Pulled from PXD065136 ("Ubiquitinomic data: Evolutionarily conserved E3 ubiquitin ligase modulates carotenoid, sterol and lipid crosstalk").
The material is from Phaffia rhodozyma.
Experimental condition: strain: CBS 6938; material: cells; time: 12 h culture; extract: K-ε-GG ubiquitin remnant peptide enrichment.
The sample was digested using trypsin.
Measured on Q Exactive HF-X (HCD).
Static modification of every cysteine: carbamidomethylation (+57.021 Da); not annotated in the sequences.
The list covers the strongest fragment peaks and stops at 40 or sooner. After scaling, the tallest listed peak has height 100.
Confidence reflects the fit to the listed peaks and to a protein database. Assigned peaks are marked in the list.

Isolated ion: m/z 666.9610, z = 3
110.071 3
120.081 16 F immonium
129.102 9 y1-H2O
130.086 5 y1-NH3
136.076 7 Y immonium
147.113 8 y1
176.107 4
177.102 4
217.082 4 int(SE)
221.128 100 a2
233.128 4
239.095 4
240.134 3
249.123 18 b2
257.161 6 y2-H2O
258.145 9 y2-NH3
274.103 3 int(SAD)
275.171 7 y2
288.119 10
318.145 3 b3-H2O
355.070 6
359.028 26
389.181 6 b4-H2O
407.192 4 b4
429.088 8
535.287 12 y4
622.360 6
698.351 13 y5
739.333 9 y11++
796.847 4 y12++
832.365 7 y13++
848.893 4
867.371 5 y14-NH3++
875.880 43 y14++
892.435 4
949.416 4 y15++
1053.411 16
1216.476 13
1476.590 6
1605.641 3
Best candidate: TFSADYSEREDYPYQK
P(correct): 0.99
Also possible: n/a
Mods: none; Monoisotopic mass: 1997.8643 Da; Error: -1.6 ppm; Matched intensity: 71%; Order taken from the database: Y6-D11, P13-Y14